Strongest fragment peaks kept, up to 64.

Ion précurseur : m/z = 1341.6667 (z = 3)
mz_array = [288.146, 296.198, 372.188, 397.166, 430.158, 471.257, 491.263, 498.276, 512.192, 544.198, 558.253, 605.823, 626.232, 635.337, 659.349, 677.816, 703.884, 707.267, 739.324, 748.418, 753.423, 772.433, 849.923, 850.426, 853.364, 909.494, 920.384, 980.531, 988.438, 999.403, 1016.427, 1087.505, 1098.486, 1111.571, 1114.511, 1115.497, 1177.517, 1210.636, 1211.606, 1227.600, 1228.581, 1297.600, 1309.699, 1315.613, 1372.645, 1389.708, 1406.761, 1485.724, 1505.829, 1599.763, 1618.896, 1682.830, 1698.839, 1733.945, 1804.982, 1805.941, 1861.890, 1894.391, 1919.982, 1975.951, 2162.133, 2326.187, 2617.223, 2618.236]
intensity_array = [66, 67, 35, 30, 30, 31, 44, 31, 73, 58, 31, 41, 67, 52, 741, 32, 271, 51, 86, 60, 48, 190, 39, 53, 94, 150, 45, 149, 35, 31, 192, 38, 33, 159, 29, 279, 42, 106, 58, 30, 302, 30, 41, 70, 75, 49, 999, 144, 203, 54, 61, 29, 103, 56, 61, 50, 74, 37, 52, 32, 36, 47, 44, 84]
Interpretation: HVC(+57.02)N(+0.98)NLNYVISGINVYNQDADIVPVVMAHLPAGTSAR
Est. probability: 90%
Other possibilities: HVC(+57.02)NN(+0.98)LNYVISGINVYNQDADIVPVVMAHLPAGTSAR (5%)
The fragments leave the site open.
Mods: carbamidomethylation on C3 and deamidation on N4; Formula: C175H276N50O55S2; Precursor error: +0.1 ppm; Explained intensity: 89%; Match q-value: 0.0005; Protein's organism: Bombyx mori; Precursor neutral mass: 4021.978 Da
Identified fragments (top candidate): internal VPV = 296.198, internal SGIN = 372.188, b3 = 397.166, internal QDAD = 430.158, y5 = 491.263, internal PVVMA = 498.276, b4 = 512.192, b9^2+ = 558.253, y12^2+ = 605.823, b5 = 626.232, internal PVVMAH = 635.337, y7 = 659.349, b12-H2O^2+ = 677.816, y14^2+ = 703.884, b6 = 739.324, y15^2+ = 753.423, y8 = 772.433, b15^2+ = 849.923, b15^2+ isotope = 850.426, b7 = 853.364, y9 = 909.494, y10 = 980.531, a8 = 988.438, b8-NH3 = 999.403, b8 = 1016.427, a9 = 1087.505, y11 = 1111.571, b9 = 1115.497, y12 = 1210.636, b10 = 1228.581, b11-H2O = 1297.600, y13 = 1309.699, b11 = 1315.613, b12 = 1372.645, y14 = 1406.761, b13 = 1485.724, y15 = 1505.829, b14 = 1599.763, y16 = 1618.896, b30^2+ = 1682.830, b15 = 1698.839, y17 = 1733.945, y18 = 1804.982, b16 = 1861.890, b17 = 1975.951, y21 = 2162.133, b23 = 2617.223, b23 isotope = 2618.236

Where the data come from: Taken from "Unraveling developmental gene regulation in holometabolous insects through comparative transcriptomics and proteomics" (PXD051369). Species: Bombyx mori. Recorded for this sample: material: whole animal; time: egg, freshly laid (white); stage: egg. Protein cleavage by trypsin. Fragmentation by HCD; spectra measured on Orbitrap Exploris 480.